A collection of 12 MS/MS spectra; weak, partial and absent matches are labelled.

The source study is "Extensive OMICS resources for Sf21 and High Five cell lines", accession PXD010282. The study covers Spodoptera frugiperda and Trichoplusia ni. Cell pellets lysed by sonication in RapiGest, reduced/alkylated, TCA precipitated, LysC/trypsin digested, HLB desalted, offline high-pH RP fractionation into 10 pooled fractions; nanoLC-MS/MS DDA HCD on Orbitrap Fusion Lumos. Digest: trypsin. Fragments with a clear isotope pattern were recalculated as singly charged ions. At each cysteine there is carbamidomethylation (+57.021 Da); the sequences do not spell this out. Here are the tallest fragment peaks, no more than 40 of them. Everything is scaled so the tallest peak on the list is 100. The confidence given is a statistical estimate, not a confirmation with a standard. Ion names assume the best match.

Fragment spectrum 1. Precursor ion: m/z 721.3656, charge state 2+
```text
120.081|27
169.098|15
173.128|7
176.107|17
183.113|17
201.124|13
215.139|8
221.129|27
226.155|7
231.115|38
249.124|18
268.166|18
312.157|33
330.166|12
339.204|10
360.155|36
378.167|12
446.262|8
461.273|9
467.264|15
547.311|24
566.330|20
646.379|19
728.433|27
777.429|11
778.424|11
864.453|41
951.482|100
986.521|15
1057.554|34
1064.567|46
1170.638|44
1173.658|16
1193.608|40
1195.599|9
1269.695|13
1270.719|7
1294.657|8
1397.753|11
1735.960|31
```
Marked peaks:
446.262	y4
547.311	y5 +T
646.379	y6 +V
864.453	y8 +SM
951.482	y9 +S
1064.567	y10 +L
1193.608	y11 +E
1294.657	y12 +T
249.124	b2 +FT
378.167	b3 +E
231.115	b2-H2O
360.155	b3-H2O
221.129	a2
173.128	internal LS-CO
183.113	internal LS-H2O
201.124	internal LS
312.157	internal ELS-H2O
330.166	internal ELS
120.081	imm. F
Candidate: FTELSSMVTEAVK, 99%

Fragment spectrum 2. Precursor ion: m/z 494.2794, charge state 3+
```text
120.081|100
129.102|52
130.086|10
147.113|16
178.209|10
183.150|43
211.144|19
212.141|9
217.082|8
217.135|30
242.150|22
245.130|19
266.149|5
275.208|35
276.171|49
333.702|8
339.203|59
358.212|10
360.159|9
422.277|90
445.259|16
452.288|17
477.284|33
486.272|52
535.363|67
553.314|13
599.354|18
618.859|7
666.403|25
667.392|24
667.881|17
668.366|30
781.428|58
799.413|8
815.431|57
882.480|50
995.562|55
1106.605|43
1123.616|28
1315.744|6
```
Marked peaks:
147.113	y1 +K
275.208	y2 +K
422.277	y3 +F
535.363	y4 +I
666.403	y5 +M
333.702	y5^2
781.428	y6 +D
882.480	y7 +T
995.562	y8 +L
1123.616	y9 +Q
618.859	y10^2 +I
667.392	y11^2 +P
445.259	y11^3
245.130	b2 +FP
358.212	b3 +I
486.272	b4 +Q
599.354	b5 +L
815.431	b7 +TD
129.102	y1-H2O
130.086	y1-NH3
1106.605	y9-NH3
553.314	y9-H2O^2
1315.744	y11-H2O
217.135	a2
183.150	internal PI-CO
211.144	internal PI
217.082	internal TD
242.150	internal IQ
276.171	internal FK
339.203	internal PIQ
360.159	internal DMI
452.288	internal PIQL
668.366	internal PIQLTD
120.081	imm. F
Candidate: FPIQLTDMIFKK, 99%

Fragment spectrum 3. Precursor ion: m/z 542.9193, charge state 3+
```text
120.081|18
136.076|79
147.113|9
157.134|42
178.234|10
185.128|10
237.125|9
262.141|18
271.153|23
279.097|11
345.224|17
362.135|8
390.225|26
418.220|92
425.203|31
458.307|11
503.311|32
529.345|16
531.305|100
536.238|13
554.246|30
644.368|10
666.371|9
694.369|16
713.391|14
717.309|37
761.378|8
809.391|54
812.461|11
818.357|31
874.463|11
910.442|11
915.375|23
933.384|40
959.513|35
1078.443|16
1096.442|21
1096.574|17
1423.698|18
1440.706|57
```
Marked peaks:
147.113	y1 +K
262.141	y2 +D
425.203	y3 +Y
554.246	y4 +E
717.309	y5 +Y
818.357	y6 +T
933.384	y7 +D
1096.442	y8 +Y
271.153	b2 +RN
418.220	b3 +F
531.305	b4 +I
694.369	b5 +Y
809.391	b6 +D
910.442	b7 +T
536.238	y4-H2O
915.375	y7-H2O
1078.443	y8-H2O
390.225	a3
503.311	a4
666.371	a5
279.097	internal YD
120.081	imm. F
136.076	imm. Y
Candidate: RNFIYDTYEYDK, 99%

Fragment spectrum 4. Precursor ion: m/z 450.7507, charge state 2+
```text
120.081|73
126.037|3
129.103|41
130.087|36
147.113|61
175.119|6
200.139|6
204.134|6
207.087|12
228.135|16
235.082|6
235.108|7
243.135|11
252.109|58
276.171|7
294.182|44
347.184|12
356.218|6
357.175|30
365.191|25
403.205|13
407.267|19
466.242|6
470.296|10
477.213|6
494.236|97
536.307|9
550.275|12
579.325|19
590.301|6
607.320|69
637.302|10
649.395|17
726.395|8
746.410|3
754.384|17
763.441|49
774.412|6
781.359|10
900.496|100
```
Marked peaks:
147.113	y1 +K
294.182	y2 +F
407.267	y3 +L
536.307	y4 +E
649.395	y5 +I
763.441	y6 +N
252.109	b2 +HN
365.191	b3 +I
494.236	b4 +E
607.320	b5 +L
754.384	b6 +F
129.103	y1-H2O
130.087	y1-NH3
276.171	y2-H2O
746.410	y6-NH3
235.082	b2-NH3
347.184	b3-H2O
477.213	b4-NH3
590.301	b5-NH3
466.242	a4
579.325	a5
726.395	a6
900.496	prec
200.139	internal NI-CO
228.135	internal NI
243.135	internal IE
356.218	internal IEL
357.175	internal NIE
120.081	imm. F
Candidate: HNIELFK, 99%

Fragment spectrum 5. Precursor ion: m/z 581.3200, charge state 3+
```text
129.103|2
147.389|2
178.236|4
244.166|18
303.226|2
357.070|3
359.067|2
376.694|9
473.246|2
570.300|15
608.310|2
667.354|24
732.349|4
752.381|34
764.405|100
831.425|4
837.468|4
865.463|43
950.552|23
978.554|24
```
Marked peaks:
244.166	y2 +PK
865.463	y7
978.554	y8 +I
764.405	b6
129.103	y1-H2O
Candidate: YPDKLFIHVPKCPK, 60% / other, 40%

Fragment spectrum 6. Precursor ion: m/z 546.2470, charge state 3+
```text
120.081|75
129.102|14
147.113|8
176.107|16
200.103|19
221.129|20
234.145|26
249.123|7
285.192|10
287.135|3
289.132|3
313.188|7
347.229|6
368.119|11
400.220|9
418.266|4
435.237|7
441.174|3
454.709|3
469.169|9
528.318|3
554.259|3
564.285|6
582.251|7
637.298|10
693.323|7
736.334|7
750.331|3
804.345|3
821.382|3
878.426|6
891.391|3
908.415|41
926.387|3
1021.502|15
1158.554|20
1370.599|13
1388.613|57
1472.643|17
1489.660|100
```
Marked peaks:
147.113	y1 +K
435.237	y3 +CK
564.285	y4 +E
693.323	y5 +E
821.382	y6 +Q
908.415	y7 +S
454.709	y7^2
1021.502	y8 +L
1158.554	y9 +H
637.298	y10^2 +D
1388.613	y11 +D
1489.660	y12 +T
249.123	b2 +FT
129.102	y1-H2O
891.391	y7-NH3
1370.599	y11-H2O
1472.643	y12-NH3
736.334	y12-H2O^2
221.129	a2
289.132	internal CK
368.119	internal DDH
469.169	internal TDDH
120.081	imm. F
Candidate: FTDDHLSQEECKK, 99%

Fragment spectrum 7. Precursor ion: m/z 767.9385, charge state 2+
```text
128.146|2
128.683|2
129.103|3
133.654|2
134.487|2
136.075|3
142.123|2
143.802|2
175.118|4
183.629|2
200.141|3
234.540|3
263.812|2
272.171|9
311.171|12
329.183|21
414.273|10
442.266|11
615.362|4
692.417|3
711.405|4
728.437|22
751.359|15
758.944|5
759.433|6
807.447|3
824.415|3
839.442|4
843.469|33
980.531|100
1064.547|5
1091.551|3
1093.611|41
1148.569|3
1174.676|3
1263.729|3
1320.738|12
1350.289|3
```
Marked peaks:
175.118	y1 +R
272.171	y2 +P
615.362	y5 +QSK
728.437	y6 +I
843.469	y7 +D
980.531	y8 +H
1093.611	y9 +L
1320.738	y11 +NL
711.405	y12^2 +T
329.183	b3 +LTN
442.266	b4 +L
692.417	b6 +LH
807.447	b7 +D
1263.729	b11
311.171	b3-H2O
414.273	a4
758.944	prec-H2O^2
759.433	prec-NH3^2
Candidate: LTNLLHDIQSKPR, 99%

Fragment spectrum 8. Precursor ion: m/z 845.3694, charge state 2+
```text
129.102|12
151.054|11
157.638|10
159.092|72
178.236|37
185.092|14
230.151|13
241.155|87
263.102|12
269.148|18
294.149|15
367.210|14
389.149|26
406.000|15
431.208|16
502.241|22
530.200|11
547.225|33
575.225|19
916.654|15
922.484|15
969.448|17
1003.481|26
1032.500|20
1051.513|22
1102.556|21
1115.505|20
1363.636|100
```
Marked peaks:
294.149	y2 +M[+15.9949]K
431.208	y3 +H
502.241	y4 +A
1115.505	y9
389.149	b3 +[-17.0265]-QYN
575.225	b4 +W
129.102	y1-H2O
230.151	y2-CH4SO
367.210	y3-CH4SO
969.448	y8-NH3
1051.513	y9-CH4SO
159.092	imm. W
Candidate: [-17.0265]-QYNWEQDQIAHM[+15.9949]K, 90%

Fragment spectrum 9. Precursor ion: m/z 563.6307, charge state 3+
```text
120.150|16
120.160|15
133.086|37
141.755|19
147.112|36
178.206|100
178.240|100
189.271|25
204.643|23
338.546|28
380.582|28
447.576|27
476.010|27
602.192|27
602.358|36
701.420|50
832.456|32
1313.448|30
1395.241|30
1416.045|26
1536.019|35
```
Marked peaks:
147.112	y1 +K
602.358	y5
701.420	y6 +V
832.456	y7 +M
Candidate: VSTPTLEEMVQDIVK, 90%

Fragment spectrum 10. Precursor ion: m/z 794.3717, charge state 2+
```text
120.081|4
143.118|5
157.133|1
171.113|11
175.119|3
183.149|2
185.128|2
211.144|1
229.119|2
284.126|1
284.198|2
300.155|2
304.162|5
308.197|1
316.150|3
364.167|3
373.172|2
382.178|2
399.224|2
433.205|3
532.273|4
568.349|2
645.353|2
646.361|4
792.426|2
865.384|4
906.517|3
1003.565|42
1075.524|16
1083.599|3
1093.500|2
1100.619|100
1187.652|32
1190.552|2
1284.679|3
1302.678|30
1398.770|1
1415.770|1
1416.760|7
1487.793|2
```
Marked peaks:
175.119	y1 +R
865.384	y7
433.205	y7^2
1075.524	y9 +PI
382.178	b3 +FSF
364.167	b3-H2O
120.081	imm. F
Candidate: FSFMPIYSPDMPR, 90%

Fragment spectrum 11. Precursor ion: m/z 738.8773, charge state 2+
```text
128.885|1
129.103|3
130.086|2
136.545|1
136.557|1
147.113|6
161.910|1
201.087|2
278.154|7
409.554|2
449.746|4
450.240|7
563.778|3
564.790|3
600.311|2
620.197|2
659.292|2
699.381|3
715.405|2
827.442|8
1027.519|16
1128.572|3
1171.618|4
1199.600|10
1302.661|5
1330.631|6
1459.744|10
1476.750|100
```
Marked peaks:
147.113	y1 +K
278.154	y2 +M
450.240	y4 +TA
600.311	b5
699.381	b6 +V
827.442	b7 +Q
449.746	b8^2 +A
1027.519	b9 +E
1128.572	b10 +T
564.790	b10^2
1199.600	b11 +A
1330.631	b12 +M
129.103	y1-H2O
130.086	y1-NH3
1171.618	a11
1476.750	prec
Candidate: RINSEVQAETAMK, 99%

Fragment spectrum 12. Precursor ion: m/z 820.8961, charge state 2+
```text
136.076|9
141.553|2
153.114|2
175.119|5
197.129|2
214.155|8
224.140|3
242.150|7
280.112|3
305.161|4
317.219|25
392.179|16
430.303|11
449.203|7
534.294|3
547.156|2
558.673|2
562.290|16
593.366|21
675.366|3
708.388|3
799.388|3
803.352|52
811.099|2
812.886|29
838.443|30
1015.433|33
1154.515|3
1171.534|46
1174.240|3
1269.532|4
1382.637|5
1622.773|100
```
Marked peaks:
175.119	y1 +R
803.352	y6
1015.433	y8 +PD
1171.534	y9 +R
242.150	b2 +QL
838.443	b7
305.161	y2-NH3
1154.515	y9-NH3
1269.532	y10-NH3
224.140	b2-H2O
214.155	a2
136.076	imm. Y
Candidate: QLIDRPDGTYCFR, 90%